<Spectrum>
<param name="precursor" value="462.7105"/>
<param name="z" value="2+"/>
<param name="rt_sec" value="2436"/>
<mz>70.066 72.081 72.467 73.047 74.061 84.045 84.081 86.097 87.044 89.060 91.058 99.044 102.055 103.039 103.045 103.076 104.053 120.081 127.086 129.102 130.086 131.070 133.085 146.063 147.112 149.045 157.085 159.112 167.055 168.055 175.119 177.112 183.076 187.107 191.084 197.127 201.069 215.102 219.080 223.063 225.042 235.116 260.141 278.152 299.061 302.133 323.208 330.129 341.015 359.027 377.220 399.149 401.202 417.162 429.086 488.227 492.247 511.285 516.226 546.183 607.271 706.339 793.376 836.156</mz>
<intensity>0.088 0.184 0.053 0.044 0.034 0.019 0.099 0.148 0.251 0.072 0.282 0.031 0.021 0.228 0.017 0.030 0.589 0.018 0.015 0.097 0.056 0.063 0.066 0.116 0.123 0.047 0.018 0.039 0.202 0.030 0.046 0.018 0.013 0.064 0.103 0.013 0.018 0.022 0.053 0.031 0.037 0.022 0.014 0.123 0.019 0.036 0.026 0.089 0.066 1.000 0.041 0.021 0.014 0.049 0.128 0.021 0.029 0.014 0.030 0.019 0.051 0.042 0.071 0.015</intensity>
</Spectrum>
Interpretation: MSVDDVMK
How sure: almost certain
Mods: none
Elemental formula: C37H65N9O14S2
Intensity explained: 34%
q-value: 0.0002
Source protein: UDP-glucose 4-epimerase (capD, A0A0K2GG11)
Position in protein: 68-75
Protein's organism: Nitrospira moscoviensis
Measured neutral mass: 923.406 Da
Order taken from the database: none
Fragment annotation:
m/z 147.112: y1
m/z 278.152: y2
m/z 377.220: y3
m/z 492.247: y4
m/z 607.271: y5
m/z 706.339: y6
m/z 793.376: y7
m/z 219.080: b2
m/z 129.102: y1-H2O
m/z 130.086: y1-NH3
m/z 260.141: y2-H2O
m/z 201.069: b2-H2O
m/z 191.084: a2
m/z 302.133: int. SVD
m/z 330.129: int. VDD
m/z 417.162: int. SVDD
m/z 72.081: Imm-V
m/z 84.081: Imm-K-NH3
m/z 104.053: Imm-M

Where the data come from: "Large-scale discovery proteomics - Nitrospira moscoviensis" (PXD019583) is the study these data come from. The sample derives from Nitrospira moscoviensis. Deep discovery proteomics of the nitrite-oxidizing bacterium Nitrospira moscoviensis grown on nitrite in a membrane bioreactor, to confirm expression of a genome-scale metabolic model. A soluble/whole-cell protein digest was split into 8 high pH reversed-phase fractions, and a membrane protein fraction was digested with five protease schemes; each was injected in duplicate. Recorded for this sample: run type: fraction series; strain: M-1; genome: NZ_CP011801.1; material: cells; medium: NOB mineral salts medium with nitrite; setting: membrane bioreactor, steady state; extract: soluble protein fraction, high pH reversed-phase fractionated; fraction: high pH fraction 2. Enzyme: trypsin. The instrument used was Q Exactive.